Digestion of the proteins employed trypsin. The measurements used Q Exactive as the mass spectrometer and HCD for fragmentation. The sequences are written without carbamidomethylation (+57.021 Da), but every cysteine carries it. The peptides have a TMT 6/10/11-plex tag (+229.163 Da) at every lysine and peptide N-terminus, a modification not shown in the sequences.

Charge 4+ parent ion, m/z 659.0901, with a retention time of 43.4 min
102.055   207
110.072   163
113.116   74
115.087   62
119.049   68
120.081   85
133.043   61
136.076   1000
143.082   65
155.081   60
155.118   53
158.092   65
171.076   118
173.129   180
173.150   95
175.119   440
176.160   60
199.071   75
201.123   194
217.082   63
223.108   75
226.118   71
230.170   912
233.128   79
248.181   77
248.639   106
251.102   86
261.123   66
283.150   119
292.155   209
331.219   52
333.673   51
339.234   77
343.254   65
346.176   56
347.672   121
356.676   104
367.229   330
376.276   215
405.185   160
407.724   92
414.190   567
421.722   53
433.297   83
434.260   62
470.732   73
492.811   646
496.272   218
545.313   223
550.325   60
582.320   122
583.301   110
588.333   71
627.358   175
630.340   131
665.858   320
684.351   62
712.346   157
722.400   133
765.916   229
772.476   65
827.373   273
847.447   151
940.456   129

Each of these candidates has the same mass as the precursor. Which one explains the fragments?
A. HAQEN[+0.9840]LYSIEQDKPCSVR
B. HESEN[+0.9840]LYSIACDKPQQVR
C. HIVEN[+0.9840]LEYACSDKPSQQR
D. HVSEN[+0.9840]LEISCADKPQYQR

Option: B; peptide: HESEN[+0.9840]LYSIACDKPQQVR. Matched b and y ions: 2 for A, 21 for B, 2 for C and 4 for D.

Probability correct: 99%
Matched peaks: 102.06 = E immonium | 110.07 = H immonium | 133.04 = C(cam) immonium | 136.08 = Y immonium | 158.09 = y1-NH3 | 173.13 = internal SI-CO | 175.12 = y1 | 199.07 = internal ES-H2O | 201.12 = internal SI | 217.08 = internal ES | 223.11 = internal YS-CO | 226.12 = internal PQ | 230.17 = intact tag | 248.64 = b2^2 | 251.10 = internal YS | 283.15 = b3-H2O^2 | 292.16 = b3^2 | 339.23 = a1 | 347.67 = b4-H2O^2 | 356.68 = b4^2 | 367.23 = b1 | 405.19 = b5-H2O^2 | 414.19 = b5^2 | 470.73 = b6^2 | 492.81 = y6^2 | 496.27 = b2 | 550.33 = y7^2 | 583.30 = b3 | 627.36 = y5 | 630.34 = y8^2 | 665.86 = y9^2 | 684.35 = y15^3 | 712.35 = b4 | 722.40 = y10^2 | 765.92 = y11^2 | 827.37 = b5 | 847.45 = y12^2 | 940.46 = b6